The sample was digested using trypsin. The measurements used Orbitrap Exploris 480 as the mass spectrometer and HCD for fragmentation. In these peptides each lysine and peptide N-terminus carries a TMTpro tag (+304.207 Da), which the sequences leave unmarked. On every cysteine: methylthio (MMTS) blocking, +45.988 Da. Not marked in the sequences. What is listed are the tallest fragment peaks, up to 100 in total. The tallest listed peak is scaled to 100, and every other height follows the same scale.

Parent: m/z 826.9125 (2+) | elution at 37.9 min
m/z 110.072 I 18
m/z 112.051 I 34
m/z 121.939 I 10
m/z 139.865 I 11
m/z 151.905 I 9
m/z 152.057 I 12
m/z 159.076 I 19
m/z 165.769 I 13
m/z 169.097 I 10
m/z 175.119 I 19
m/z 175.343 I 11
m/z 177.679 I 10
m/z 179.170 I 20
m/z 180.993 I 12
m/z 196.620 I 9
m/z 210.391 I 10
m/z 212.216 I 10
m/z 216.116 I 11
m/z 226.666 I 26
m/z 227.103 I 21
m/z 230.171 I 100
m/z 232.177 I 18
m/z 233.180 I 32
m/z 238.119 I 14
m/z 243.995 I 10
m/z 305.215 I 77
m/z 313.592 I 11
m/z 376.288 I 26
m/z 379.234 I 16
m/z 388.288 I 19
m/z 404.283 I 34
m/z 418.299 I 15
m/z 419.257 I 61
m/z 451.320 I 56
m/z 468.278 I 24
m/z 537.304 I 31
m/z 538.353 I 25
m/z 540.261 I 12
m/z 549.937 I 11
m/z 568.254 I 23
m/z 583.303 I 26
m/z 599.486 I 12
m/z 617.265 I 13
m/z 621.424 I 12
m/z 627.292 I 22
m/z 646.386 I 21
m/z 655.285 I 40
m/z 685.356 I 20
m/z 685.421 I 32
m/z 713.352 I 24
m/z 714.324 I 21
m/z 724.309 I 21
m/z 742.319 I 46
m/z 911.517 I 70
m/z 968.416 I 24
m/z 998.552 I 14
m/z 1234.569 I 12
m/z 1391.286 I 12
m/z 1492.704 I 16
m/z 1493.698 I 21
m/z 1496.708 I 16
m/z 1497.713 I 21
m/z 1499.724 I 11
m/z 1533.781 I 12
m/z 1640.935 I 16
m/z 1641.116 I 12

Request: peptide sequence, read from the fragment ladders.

The precursor at m/z 826.9125 with charge 2+ has a neutral mass of 1651.810 Da.

Here is the y series, read from the C-terminus and starting from water plus a proton (19.018):
y1 451.320: +432.302 = K(+304.21)
y2 538.353: +87.033 = S
y3 685.421: +147.068 = F
y5 911.517: +226.096 = a gap that fits E + P (order open)
y6 998.552: +87.035 = S
y8 1234.569: +236.017 = a gap that fits C(+45.99) + S (order open)
From the last y ion up to MH+: 418.25 = N with the terminal +304.21

The b series is read from the N-terminus and starts from a proton (1.007):
b1 419.257: +418.250 = N with the terminal +304.21
b2 568.254: +148.997 = C(+45.99)
b3 655.285: +87.031 = S
b4 742.319: +87.034 = S
b6 968.416: +226.097 = a gap that fits E + P (order open)
From the last b ion to the whole peptide (MH+ - H2O): 666.39 = an open gap

Combined: NCSS[226.097]FSK. These steps give only the mass of each gap.

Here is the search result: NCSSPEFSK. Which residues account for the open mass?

226.097 = PE (calculated 226.095)
The peptide's calculated mass is 1651.820 Da.

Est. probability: 0.99
Fragment ions: 305.215 is tag ion, 911.517 is y5, 419.257 is b1, 451.320 is y1, 742.319 is b4, 655.285 is b3, 685.421 is y3, 538.353 is y2, 968.416 is b6, 568.254 is b2, 627.292 is a3, 714.324 is a4, 724.309 is b4-H2O, 998.552 is y6, 540.261 is a2, 1234.569 is y8